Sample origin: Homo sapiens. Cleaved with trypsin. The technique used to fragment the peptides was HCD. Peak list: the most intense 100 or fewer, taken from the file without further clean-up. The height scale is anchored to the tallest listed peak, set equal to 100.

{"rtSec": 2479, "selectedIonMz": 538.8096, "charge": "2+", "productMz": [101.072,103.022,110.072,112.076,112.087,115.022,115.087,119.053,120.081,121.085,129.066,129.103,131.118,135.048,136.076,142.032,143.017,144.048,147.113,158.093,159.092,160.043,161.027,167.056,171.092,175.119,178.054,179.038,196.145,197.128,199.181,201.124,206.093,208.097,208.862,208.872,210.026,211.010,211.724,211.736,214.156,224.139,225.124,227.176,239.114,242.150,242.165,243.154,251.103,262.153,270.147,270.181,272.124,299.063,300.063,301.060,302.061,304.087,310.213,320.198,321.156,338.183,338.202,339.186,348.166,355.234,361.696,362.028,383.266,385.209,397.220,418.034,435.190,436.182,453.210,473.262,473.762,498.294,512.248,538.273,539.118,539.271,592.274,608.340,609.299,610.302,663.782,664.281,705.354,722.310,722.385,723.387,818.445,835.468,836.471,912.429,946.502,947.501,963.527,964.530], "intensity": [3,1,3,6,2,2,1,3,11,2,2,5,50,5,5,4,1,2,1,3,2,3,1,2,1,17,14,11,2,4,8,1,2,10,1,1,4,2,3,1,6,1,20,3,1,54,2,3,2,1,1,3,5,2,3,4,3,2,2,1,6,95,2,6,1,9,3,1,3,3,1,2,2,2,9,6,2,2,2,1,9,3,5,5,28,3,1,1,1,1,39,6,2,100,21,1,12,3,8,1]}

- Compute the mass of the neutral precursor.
  1075.605 Da, the result of (m/z minus 1.00728) times 2.

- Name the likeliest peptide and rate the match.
  LQLIK(fo)DYR, probability 90%

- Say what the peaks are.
  101.072 = immonium Q, 112.087 = immonium R-17, 136.076 = immonium Y, 158.093 = y1-17, 175.119 = y1, 199.181 = int. LI-28, 214.156 = a2, 224.139 = b2-18, 225.124 = b2-17, 227.176 = int. LI, 242.150 = b2, 243.154 = b2 iso1, 270.181 = int. IK(fo), 272.124 = int. K(fo)D, 321.156 = y2-17, 338.183 = y2, 339.186 = y2 iso1, 355.234 = b3, 361.696 = y5(2+), 383.266 = int. LIK(fo), 385.209 = int. IK(fo)D, 435.190 = int. K(fo)DY, 436.182 = y3-17, 453.210 = y3, 473.262 = y7-18(2+), 473.762 = y7-18(2+) iso1, 498.294 = int. LIK(fo)D, 592.274 = y4-17, 609.299 = y4, 610.302 = y4 iso1, 705.354 = y5-17, 722.385 = y5, 723.387 = y5 iso1, 818.445 = y6-17, 835.468 = y6, 836.471 = y6 iso1, 946.502 = y7-17, 947.501 = y7-17 iso1, 963.527 = y7, 964.530 = y7 iso1

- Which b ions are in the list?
  b2 and b3.

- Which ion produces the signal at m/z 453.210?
  At m/z 453.210 the ion is y3, which denotes the last 3 residues (DYR), charge 1+.

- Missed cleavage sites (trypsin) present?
  Zero missed sites.

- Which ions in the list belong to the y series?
  y1, y2, y3, y4, y5, y6 and y7.